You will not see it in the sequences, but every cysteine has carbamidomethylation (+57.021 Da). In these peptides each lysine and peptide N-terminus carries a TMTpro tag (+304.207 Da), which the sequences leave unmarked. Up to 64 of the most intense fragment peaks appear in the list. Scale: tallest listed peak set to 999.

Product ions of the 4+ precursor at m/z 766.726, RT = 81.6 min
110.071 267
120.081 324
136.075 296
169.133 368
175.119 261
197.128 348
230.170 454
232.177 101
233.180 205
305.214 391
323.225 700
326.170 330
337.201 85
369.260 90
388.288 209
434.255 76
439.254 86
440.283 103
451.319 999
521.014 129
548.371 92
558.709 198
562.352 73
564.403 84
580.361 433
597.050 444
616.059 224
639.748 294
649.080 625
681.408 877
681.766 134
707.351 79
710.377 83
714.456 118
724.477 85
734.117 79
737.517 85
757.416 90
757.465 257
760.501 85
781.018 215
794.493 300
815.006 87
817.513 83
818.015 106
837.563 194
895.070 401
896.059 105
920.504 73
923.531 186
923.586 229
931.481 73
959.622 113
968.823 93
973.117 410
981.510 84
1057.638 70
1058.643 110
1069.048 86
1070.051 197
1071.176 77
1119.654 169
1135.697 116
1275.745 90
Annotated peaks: no assignments
Best hit: unknown
Neutral mass: 3062.875 Da

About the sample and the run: The sample derives from Homo sapiens. The proteins underwent trypsin digestion. Instrument: Orbitrap Exploris 480; fragmentation: HCD.